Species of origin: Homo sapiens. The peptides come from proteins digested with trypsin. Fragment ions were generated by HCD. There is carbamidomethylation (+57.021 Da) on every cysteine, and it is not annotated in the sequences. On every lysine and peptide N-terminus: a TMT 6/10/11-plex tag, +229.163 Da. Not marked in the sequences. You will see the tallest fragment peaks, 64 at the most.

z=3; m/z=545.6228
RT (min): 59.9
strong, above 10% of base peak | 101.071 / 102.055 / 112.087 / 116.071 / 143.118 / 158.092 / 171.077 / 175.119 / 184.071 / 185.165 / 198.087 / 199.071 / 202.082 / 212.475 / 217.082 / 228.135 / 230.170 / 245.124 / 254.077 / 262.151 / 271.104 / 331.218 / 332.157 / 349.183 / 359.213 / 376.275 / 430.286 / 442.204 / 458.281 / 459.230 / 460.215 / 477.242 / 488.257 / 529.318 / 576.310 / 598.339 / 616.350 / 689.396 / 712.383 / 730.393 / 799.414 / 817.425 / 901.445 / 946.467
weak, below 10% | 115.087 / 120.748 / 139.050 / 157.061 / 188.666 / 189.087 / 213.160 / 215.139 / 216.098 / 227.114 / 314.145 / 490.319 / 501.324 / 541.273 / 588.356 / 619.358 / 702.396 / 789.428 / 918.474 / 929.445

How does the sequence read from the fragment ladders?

Precursor neutral mass is 1633.847 Da (m/z 545.6228, charge state 3+).

In the y series, reading runs from the C-terminus and begins at water plus a proton (19.018):
y1 175.119: +156.101 = R
y2 262.151: +87.032 = S
y3 349.183: +87.032 = S
y4 477.242: +128.059 = Q
y5 576.310: +99.068 = V
y6 689.396: +113.086 = L/I
From the last y ion to the intact peptide (MH+): 945.46 = a gap (residues unknown)

Beginning at a proton (1.007), read the b ions from the N-terminus:
b1 359.213: +358.206 = E with the terminal +229.16
b2 458.281: +99.068 = V
b3 529.318: +71.037 = A
b4 616.350: +87.032 = S
b5 730.393: +114.043 = N
b6 817.425: +87.032 = S
b7 946.467: +129.042 = E

EVASNSELVQSSR matches; calculated mass 1633.847 Da. The steps do not tell L from I, so the letters chosen there are not shown by the ladders.

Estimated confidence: high, 99%
Explained peaks:
  101.071 imm Q
  102.055 imm E
  112.087 imm R-NH3
  158.092 y1-NH3
  175.119 y1
  184.071 int SN-H2O
  185.165 int LV-CO
  189.087 int SE-CO
  198.087 int QS-H2O
  199.071 int SE-H2O
  202.082 int SN
  213.160 int LV
  216.098 int QS
  217.082 int SE
  228.135 int VQ
  230.170 cleaved tag
  245.124 y2-NH3
  262.151 y2
  331.218 a1
  332.157 y3-NH3
  349.183 y3
  359.213 b1
  430.286 a2
  458.281 b2
  459.230 y4-H2O
  460.215 y4-NH3
  477.242 y4
  501.324 a3
  529.318 b3
  576.310 y5
  588.356 a4
  598.339 b4-H2O
  616.350 b4
  689.396 y6
  702.396 a5
  712.383 b5-H2O
  730.393 b5
  789.428 a6
  799.414 b6-H2O
  817.425 b6
  918.474 a7
  929.445 b7-NH3
  946.467 b7